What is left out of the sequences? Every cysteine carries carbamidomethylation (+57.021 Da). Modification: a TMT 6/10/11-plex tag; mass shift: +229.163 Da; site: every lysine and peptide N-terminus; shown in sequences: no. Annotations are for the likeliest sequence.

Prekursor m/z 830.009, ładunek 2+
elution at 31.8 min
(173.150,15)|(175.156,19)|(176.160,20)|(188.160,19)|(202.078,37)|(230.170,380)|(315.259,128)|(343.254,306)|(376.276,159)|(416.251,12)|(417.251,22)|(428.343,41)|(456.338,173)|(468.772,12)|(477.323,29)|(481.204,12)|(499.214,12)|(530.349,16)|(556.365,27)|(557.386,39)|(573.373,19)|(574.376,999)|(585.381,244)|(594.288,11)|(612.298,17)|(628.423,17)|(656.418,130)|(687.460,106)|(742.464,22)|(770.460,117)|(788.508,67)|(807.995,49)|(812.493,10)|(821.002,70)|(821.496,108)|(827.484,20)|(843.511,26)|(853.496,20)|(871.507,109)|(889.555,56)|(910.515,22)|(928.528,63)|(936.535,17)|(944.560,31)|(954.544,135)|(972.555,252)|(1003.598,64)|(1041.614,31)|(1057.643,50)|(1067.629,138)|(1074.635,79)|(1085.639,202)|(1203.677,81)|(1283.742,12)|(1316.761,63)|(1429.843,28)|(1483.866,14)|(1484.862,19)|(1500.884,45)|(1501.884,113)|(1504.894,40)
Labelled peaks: 574.376 y3 | 230.170 cleaved tag | 343.254 b1 | 972.555 b7 | 585.381 b3 | 1085.639 b8 | 456.338 b2 | 376.276 y1 | 1067.629 b8-H2O | 954.544 b7-H2O | 656.418 b4 | 315.259 a1 | 770.460 b5 | 871.507 b6 | 821.496 p-NH3²⁺ | 687.460 y4 | 1203.677 y9 | 1074.635 y8 | 821.002 p-H2O²⁺ | 788.508 y5 | 1003.598 y7 | 1316.761 y10 | 889.555 y6 | 1057.643 a8 | 428.343 a2 | 557.386 a3 | 944.560 a7 | 477.323 y2 | 556.365 y3-H2O | 843.511 a6 | 742.464 a5 | 853.496 b6-H2O | 628.423 a4 | 1283.742 b10
Candidate: LIEANTTIPTK (99%)
Elemental formula: C69[13C]8H133N15[15N]2O22
Calculated monoisotopic mass: 1658.0020 Da
Measured neutral mass: 1658.003 Da
Order taken from the database: none

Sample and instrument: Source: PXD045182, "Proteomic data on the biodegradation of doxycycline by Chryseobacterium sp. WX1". Source species: Chryseobacterium sp. P567. The sample: strain: WX1; material: cells; time: 24 h; medium: doxycycline degradation medium. Proteins were cut into peptides with trypsin. Fragmentation by HCD; spectra measured on Orbitrap Exploris 480.